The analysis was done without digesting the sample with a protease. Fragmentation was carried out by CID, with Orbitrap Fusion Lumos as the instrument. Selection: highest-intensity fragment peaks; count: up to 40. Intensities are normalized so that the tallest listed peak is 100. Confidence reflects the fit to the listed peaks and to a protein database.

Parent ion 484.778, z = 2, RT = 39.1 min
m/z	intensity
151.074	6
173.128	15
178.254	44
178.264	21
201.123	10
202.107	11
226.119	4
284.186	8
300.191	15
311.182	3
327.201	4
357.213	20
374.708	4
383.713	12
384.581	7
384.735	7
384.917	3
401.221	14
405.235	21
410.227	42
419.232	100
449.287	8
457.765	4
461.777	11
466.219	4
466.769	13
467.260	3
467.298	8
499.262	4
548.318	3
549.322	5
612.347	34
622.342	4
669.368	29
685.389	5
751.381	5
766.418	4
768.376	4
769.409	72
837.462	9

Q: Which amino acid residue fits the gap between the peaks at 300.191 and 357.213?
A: gap=57.022; residue=glycine (G); residue mass=57.021

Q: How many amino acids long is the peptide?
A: It has 10 residues.

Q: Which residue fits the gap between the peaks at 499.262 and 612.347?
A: The residue mass of leucine or isoleucine (L/I) is 113.084, which matches the gap of 113.085.

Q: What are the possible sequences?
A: GPRSTLGPAL (near certain)

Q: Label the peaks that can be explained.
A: 226.119: int GPA, 300.191: y3, 311.182: b3, 357.213: y4, 374.708: b8-H2O^2, 383.713: b8^2, 410.227: b9-H2O^2, 419.232: b9^2, 499.262: b5, 612.347: b6, 669.368: b7, 766.418: b8, 837.462: b9